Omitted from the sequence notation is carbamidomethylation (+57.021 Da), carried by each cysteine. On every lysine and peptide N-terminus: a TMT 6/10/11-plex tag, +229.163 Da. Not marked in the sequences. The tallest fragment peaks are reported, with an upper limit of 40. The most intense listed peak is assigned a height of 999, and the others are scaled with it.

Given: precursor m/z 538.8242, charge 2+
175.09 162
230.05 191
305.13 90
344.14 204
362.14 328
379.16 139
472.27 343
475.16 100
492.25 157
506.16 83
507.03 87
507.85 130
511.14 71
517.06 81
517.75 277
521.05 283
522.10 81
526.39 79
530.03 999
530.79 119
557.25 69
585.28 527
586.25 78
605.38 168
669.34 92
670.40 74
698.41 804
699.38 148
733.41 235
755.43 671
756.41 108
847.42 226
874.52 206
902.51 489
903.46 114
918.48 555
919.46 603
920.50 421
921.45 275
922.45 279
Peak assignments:
- precursor-H2O++, 530.03
- b4, 698.41
- b5, 755.43
- b3, 585.28
- b6, 902.51
- b2, 472.27
- y3-NH3, 362.14
- y6, 733.41
- a6, 874.52
- b1, 344.14
- y5, 605.38
- y1, 175.09
- y4, 492.25
- b4 iso1, 699.38
- y3, 379.16
- b6 iso1, 903.46
- b5 iso1, 756.41
- y2-NH3, 305.13
- b3 iso1, 586.25
- a3, 557.25
Candidate: NQLLGFR [99%]
Modified residues: only the fixed ones | Theoretical neutral mass: 1075.6341 Da | Matched intensity: 60% | Bond coverage: 6 of 6 | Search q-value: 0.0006 | Organism: Mus musculus

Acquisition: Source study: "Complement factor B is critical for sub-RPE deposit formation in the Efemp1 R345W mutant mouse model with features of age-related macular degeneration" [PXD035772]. The sample was obtained from Mus musculus. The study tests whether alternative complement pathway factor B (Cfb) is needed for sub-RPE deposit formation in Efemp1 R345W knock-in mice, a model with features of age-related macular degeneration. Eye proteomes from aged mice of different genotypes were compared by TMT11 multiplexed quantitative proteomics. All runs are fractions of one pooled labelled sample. The digestion used trypsin. Instrument and fragmentation method: Orbitrap Fusion Lumos, CID. Low-resolution MS/MS; allow 0.5 m/z on fragment masses.